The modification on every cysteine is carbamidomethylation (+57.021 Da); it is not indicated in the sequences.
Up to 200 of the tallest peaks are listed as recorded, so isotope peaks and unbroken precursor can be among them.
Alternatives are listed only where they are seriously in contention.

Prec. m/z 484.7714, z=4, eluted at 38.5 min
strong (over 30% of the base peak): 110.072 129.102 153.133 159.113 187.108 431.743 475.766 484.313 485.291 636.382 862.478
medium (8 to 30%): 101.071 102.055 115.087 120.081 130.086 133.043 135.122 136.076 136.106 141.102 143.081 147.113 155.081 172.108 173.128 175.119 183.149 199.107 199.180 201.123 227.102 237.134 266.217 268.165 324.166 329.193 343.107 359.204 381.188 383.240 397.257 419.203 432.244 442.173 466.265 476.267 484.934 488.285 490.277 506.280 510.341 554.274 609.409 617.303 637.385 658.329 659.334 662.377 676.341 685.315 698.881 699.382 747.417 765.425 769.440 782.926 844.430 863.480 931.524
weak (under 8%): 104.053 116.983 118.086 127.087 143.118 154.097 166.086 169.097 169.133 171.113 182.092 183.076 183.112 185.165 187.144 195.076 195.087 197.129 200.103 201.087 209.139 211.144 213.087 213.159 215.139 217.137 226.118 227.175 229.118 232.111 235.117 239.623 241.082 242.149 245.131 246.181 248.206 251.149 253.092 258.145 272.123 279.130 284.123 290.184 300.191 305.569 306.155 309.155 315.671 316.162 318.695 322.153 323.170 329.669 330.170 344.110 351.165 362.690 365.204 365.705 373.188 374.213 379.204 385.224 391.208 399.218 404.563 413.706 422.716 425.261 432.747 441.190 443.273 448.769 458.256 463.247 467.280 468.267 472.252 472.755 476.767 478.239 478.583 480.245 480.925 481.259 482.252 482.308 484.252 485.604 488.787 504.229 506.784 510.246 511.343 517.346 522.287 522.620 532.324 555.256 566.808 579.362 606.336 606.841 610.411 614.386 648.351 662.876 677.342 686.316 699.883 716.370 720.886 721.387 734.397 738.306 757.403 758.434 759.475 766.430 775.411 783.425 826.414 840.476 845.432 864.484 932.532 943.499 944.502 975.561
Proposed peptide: SVHGPPTVSVLPEGPVHVK [confident]
Calculated monoisotopic mass: 1935.0578 Da
Error: -0.7 ppm
Explained intensity: 34%
Protein: Basement membrane-specific heparan sulfate proteoglycan core protein (Hspg2, Q05793)
Position in protein: 2429-2447
Protein's organism: Mus musculus
Order taken from the database: S1-V2, P6-T7, S9-V10
Fragment annotation: 147.11 -> y1+, 246.18 -> y2+, 383.24 -> y3+, 482.31 -> y4+, 579.36 -> y5+, 290.18 -> y5++, 636.38 -> y6+, 318.70 -> y6++, 765.43 -> y7+, 862.48 -> y8+, 431.74 -> y8++, 975.56 -> y9+, 488.29 -> y9++, 187.11 -> b2+, 324.17 -> b3+, 381.19 -> b4+, 478.24 -> b5+, 239.62 -> b5++, 676.34 -> b7+, 775.41 -> b8+, 129.10 -> y1-H2O+, 130.09 -> y1-NH3+, 747.42 -> y7-H2O+, 374.21 -> y7-H2O++, 769.44 -> y15-H2O++, 169.10 -> b2-H2O+, 306.16 -> b3-H2O+, 182.09 -> b4-H2O++, 658.33 -> b7-H2O+, 329.67 -> b7-H2O++, 757.40 -> b8-H2O+, 379.20 -> b8-H2O++, 844.43 -> b9-H2O+, 422.72 -> b9-H2O++, 943.50 -> b10-H2O+, 472.25 -> b10-H2O++, 159.11 -> a2+, 284.12 -> internal PEG, 300.19 -> internal SVL, 391.21 -> internal VHGP, 480.25 -> internal PEGPV, 617.30 -> internal PEGPVH, 102.06 -> imm E, 110.07 -> imm H, 330.17 -> b7-H2O++ iso1, 432.24 -> y8++ iso1, 432.75 -> y8++ iso2, 472.76 -> b10-H2O++ iso1, 488.79 -> y9++ iso1, 637.39 -> y6+ iso1, 659.33 -> b7-H2O+ iso1, 677.34 -> b7+ iso1, 766.43 -> y7+ iso1, 845.43 -> b9-H2O+ iso1, 863.48 -> y8+ iso1, 864.48 -> y8+ iso2, 944.50 -> b10-H2O+ iso1

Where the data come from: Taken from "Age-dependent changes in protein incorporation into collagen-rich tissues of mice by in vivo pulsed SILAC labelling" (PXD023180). The sample analysed here came from Mus musculus. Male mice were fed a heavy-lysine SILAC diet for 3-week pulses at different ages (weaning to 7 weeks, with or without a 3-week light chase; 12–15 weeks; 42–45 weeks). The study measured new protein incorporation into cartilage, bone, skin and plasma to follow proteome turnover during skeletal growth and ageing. Recorded for this sample: treatment: pulsed SILAC heavy lysine diet. Digestion protease: trypsin. Fragmentation used: HCD.